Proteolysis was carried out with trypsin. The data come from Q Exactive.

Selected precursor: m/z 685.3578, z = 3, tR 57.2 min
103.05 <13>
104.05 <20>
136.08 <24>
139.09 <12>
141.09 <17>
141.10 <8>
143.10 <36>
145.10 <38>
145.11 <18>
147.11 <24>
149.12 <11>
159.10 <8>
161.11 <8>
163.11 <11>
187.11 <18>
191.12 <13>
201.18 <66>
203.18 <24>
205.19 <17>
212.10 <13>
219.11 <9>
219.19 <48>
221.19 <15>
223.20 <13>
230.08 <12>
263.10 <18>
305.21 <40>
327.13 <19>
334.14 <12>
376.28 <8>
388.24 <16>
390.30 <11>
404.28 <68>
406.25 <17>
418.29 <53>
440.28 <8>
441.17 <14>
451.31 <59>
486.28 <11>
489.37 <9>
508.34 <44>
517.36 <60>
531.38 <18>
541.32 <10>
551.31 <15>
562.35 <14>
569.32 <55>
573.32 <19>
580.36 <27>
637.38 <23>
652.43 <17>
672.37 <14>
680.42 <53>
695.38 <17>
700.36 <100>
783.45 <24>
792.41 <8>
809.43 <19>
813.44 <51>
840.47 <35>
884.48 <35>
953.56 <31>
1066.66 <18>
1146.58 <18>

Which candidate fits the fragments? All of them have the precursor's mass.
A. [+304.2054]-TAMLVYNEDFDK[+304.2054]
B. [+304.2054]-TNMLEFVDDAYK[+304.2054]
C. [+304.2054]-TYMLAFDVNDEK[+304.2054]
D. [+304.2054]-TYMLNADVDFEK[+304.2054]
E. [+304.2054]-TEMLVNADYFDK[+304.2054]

Candidate C. Matched b and y ions by option: 2 for A, 2 for B, 10 for C, 6 for D and 2 for E.

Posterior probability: 99%
Assigned peaks: y1 451.31, y2 580.36, y3 695.38, y4 809.43, b1 406.25, b2 569.32, b3 700.36, b4 813.44, b5 884.48, b7 1146.58, y2-H2O 562.35, y4-NH3 792.41, b2-H2O 551.31, a2 541.32, a3 672.37, AFD internal 334.14, imm. M 104.05, imm. Y 136.08, tag ion 305.21